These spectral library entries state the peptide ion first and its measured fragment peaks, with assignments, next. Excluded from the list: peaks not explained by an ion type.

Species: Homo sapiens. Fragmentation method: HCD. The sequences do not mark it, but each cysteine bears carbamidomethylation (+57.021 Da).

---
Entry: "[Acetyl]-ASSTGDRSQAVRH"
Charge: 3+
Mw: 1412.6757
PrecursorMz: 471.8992
masses: [110.0710, 114.0547, 147.0761, 156.0761, 157.0608, 175.0709, 183.0763, 201.0864, 270.1077, 371.1543, 376.1960, 411.2447, 427.2400, 465.8925, 476.2357, 482.2829, 484.7546, 504.7492, 513.2642, 554.7842, 555.2762, 563.7875, 598.2975, 598.7947, 607.3034, 641.8177, 642.3115, 650.8190, 697.3668]
heights: [4, 28, 12, 6, 3, 7, 6, 12, 11, 4, 2, 3, 11, 3, 2, 5, 6, 5, 76, 5, 10, 100, 4, 5, 71, 7, 10, 96, 3]
ann: ["imm H", "b1", "int(SS-CO)", "y1", "int(SS-H2O)", "int(SS)", "b2-H2O", "b2", "b3-H2O", "b4-H2O", "y10 3+", "y3", "y7 2+", "prec-H2O 3+", "y8-NH3 2+", "y4", "y8 2+", "y9-NH3 2+", "y9 2+", "y10-H2O 2+", "y10-NH3 2+", "y10 2+", "y11-H2O 2+", "y11-NH3 2+", "y11 2+", "y12-H2O 2+", "y12-NH3 2+", "y12 2+", "y6"]
Reliability: near certain, 99%

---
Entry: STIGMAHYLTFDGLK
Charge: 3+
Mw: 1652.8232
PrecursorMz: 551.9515
masses: [104.0536, 110.0720, 120.0815, 129.1028, 130.0868, 136.0762, 143.1186, 147.1133, 161.0754, 161.0925, 171.0768, 171.1132, 181.1092, 187.1447, 189.0700, 189.0873, 197.1290, 209.1042, 215.1397, 260.1975, 284.1618, 301.1301, 302.1541, 317.2194, 340.6635, 372.1674, 397.1666, 432.2472, 545.9473, 547.2899, 579.3159, 582.8081, 648.3279, 667.8329, 676.8391, 680.3642, 733.3815, 783.9048, 793.4485, 956.5119, 1093.5792, 1164.6095]
heights: [12, 37, 11, 28, 20, 10, 5, 39, 5, 77, 16, 6, 5, 28, 9, 63, 8, 13, 5, 5, 17, 7, 6, 41, 4, 5, 15, 7, 5, 36, 8, 17, 10, 4, 100, 22, 64, 4, 29, 40, 14, 6]
ann: ["imm M", "imm H", "imm F", "y1-H2O", "y1-NH3", "imm Y", "int(IG-CO)", "y1", "int(GM-CO)", "a2", "b2-H2O", "int(IG)", "int(AH-CO)", "int(TI-CO)", "int(GM)", "b2", "int(TI-H2O)", "int(AH)", "int(TI)", "y2", "b3-H2O", "int(HY)", "int(IGM)", "y3", "b7-H2O 2+", "int(AHY)", "int(GMAH)", "y4", "prec-H2O 3+", "y9 2+", "y5", "y10 2+", "y11 2+", "y12-H2O 2+", "y12 2+", "y6", "y13 2+", "y14 2+", "y7", "y8", "y9", "y10"]
Reliability: near certain, 99%

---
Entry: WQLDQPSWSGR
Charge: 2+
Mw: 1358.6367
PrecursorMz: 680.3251
masses: [159.0916, 175.1189, 214.1549, 232.1404, 242.1500, 244.0922, 287.1501, 298.1182, 315.1446, 319.1723, 357.1772, 411.2027, 428.2281, 505.2513, 526.2291, 543.2574, 578.2805, 592.2836, 654.2938, 671.3192, 672.3130, 689.3354, 799.3831, 800.3716, 817.3936, 915.3925, 932.4215, 1027.4939, 1028.4872, 1045.5052, 1156.5382, 1173.5637]
heights: [71, 4, 2, 5, 2, 4, 7, 42, 44, 13, 7, 2, 5, 6, 6, 6, 9, 10, 4, 4, 7, 100, 7, 19, 51, 3, 47, 2, 3, 98, 25, 9]
ann: ["imm W", "y1", "int(QL-CO)", "y2", "int(QL)", "int(DQ)", "a2", "b2-NH3", "b2", "y3", "int(QLD)", "b3-NH3", "b3", "y4", "b4-NH3", "b4", "y10-H2O 2+", "y5", "b5-NH3", "b5", "y6-NH3", "y6", "y7-H2O", "y7-NH3", "y7", "y8-NH3", "y8", "y9-H2O", "y9-NH3", "y9", "y10-NH3", "y10"]
Reliability: near certain, 99%

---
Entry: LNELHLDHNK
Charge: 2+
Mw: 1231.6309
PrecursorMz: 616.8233
masses: [110.0711, 129.1023, 130.0863, 147.1131, 211.1077, 216.0978, 223.1557, 228.1343, 244.0929, 244.1293, 251.1503, 252.1093, 253.0932, 261.1557, 340.1508, 357.1769, 366.1772, 367.1358, 381.1891, 398.2146, 479.2607, 480.2206, 495.2309, 503.2332, 513.2414, 560.2806, 579.3259, 590.2950, 607.3203, 608.3118, 609.2948, 626.3258, 720.4042, 745.3710, 746.3621, 763.3848, 835.4307, 858.4595, 876.4727, 1005.5108, 1119.5499]
heights: [49, 60, 25, 30, 30, 15, 11, 100, 40, 23, 25, 27, 27, 77, 30, 93, 54, 16, 19, 76, 14, 11, 15, 17, 55, 22, 24, 15, 32, 27, 11, 59, 15, 28, 15, 96, 28, 14, 32, 26, 18]
ann: ["imm H", "y1-H2O", "y1-NH3", "y1", "b2-NH3", "int(NE-CO)", "int(LH-CO)", "b2", "int(NE)", "y2-NH3", "int(LH)", "int(HN)", "int(DH)", "y2", "b3-NH3", "b3", "int(HLD)", "int(DHN)", "y3-NH3", "y3", "int(LHLD)", "int(LDHN)", "y4-H2O", "int(HLDH)", "y4", "y9 2+", "a5", "b5-NH3", "b5", "prec-NH3 2+", "y5-NH3", "y5", "b6", "y6-H2O", "y6-NH3", "y6", "b7", "y7-H2O", "y7", "y8", "y9"]
Reliability: near certain, 99%